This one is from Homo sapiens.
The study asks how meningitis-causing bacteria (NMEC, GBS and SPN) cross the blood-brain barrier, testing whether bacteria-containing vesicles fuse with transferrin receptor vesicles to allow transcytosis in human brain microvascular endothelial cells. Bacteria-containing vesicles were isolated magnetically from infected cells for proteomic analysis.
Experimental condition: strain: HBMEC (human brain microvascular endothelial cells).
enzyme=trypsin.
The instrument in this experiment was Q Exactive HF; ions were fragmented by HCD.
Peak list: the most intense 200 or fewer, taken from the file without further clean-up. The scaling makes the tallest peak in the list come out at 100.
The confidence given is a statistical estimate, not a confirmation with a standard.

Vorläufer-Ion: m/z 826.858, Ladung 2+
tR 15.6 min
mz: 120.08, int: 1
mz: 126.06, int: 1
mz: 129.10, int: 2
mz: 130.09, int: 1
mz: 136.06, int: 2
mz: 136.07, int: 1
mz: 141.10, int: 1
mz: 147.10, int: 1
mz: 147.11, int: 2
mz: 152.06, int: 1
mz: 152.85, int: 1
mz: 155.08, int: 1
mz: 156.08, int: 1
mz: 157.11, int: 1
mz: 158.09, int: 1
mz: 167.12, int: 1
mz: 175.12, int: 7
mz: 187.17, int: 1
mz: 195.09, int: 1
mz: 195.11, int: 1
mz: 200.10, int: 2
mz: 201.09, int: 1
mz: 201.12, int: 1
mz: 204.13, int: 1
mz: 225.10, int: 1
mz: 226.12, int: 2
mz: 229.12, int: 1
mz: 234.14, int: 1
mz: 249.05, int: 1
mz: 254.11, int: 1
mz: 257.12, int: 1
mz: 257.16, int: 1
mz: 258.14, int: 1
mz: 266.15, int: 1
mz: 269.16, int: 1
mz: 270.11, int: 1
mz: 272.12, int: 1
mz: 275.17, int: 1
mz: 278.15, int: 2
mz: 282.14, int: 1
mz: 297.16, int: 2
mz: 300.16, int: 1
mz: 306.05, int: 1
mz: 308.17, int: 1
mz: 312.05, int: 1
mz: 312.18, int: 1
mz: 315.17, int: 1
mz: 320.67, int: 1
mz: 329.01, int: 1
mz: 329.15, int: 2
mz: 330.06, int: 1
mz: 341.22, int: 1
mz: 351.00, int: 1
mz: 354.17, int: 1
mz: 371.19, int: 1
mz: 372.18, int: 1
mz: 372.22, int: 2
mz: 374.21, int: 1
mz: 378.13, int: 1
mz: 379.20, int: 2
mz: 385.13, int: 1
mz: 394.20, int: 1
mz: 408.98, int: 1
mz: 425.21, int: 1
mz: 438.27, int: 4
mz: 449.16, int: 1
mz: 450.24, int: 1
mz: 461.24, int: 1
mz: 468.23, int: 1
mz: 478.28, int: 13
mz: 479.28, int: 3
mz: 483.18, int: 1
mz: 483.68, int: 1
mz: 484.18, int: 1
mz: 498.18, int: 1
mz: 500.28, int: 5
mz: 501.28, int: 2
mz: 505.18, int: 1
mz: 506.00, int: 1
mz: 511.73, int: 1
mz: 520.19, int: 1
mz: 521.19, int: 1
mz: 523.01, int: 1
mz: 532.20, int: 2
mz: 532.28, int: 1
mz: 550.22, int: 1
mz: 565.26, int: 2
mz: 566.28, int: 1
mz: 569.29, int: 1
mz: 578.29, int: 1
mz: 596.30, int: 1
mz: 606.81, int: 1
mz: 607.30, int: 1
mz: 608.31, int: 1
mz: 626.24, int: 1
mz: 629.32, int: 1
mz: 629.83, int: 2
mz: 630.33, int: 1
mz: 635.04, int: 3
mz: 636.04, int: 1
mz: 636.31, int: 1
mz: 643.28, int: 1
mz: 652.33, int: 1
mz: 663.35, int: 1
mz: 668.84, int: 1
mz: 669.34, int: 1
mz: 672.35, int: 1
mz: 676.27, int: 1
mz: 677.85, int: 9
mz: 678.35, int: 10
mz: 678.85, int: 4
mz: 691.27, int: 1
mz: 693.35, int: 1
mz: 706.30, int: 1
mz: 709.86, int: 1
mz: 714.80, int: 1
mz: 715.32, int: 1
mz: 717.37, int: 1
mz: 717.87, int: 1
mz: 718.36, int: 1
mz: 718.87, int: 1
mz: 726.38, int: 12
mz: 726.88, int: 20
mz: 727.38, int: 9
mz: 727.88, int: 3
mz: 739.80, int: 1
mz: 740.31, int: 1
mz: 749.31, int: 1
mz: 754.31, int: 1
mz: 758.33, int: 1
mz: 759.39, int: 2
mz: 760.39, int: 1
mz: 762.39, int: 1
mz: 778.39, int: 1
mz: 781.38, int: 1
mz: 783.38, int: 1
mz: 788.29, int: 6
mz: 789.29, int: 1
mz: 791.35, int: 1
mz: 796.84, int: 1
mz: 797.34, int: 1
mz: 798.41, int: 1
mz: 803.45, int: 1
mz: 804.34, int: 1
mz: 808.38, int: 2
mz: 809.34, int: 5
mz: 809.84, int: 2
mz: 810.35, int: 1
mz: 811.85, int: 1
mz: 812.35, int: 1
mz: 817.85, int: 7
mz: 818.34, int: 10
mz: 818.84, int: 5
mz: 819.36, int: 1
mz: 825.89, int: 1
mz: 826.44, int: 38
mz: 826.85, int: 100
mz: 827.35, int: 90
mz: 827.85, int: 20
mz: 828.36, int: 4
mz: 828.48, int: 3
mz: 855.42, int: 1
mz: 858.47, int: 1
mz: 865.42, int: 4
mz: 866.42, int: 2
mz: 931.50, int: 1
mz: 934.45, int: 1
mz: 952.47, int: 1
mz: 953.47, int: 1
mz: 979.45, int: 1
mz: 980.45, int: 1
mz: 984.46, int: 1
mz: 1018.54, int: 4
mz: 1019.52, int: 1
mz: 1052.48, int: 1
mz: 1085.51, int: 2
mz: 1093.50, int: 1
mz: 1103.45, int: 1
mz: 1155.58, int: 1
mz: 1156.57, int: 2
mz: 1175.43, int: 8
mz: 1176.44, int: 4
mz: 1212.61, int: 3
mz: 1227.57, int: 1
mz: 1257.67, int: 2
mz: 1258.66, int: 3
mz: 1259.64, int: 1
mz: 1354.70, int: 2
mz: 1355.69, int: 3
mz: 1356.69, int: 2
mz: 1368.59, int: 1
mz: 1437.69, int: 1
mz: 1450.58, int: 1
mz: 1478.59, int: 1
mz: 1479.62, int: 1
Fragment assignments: {"826.85": "precursor++", "478.28": "y4+", "818.34": "precursor-NH3++", "1175.43": "b12+", "175.12": "y1+", "817.85": "precursor-H2O++", "788.29": "b8+", "818.84": "precursor-NH3++ isotope", "865.42": "y8+", "1176.44": "b12+ isotope", "479.28": "y4+ isotope", "866.42": "y8+ isotope", "789.29": "b8+ isotope", "225.10": "b2+", "778.39": "y7+", "714.80": "y14++", "1478.59": "b15+", "739.80": "b15++", "749.31": "y15-H2O++", "758.33": "y15++", "120.08": "imm(F)", "158.09": "y1-NH3+", "706.30": "y14-NH3++", "157.11": "y1-H2O+", "257.16": "y2-NH3+"}
Call: HSGPNSADSANDGFVR and a sodium ion in place of a proton (+21.982 Da), position not fixed by the fragments - doubtful, 35%